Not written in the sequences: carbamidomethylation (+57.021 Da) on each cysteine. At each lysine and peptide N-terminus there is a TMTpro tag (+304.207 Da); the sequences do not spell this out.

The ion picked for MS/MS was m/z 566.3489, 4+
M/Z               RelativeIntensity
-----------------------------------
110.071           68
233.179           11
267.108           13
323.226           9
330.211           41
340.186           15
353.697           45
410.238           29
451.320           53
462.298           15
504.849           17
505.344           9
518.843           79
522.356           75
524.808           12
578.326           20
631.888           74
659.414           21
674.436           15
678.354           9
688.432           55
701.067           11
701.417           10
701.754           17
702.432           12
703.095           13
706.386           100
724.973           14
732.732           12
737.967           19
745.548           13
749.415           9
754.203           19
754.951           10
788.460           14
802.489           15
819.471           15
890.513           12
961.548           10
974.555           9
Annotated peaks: immonium H = 110.071, internal EH = 267.108, y3²⁺ = 330.211, internal LPE = 340.186, y1 = 451.320, b2²⁺ = 462.298, b3²⁺ = 518.843, y2 = 522.356, b5²⁺ = 631.888, y3 = 659.414, b6²⁺ = 688.432, b7²⁺ = 737.967, y4 = 788.460, b8²⁺ = 802.489
Peptide candidates:
  KWLPELVEHAK: 0.99
Mods: only the fixed ones
Elemental formula: C88[13C]21H175N19[15N]6O25
Calculated monoisotopic mass: 2261.3718 Da
Precursor mass error: -2.3 ppm
Share of listed intensity explained: 55%
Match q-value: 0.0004
Residues whose order the peaks leave open: K1-W2, P4-E5

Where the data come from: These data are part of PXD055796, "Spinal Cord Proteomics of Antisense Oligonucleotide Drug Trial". Species sampled: Homo sapiens. Enzyme used for proteolysis: trypsin. Instrument: Orbitrap Astral (fragmentation by HCD).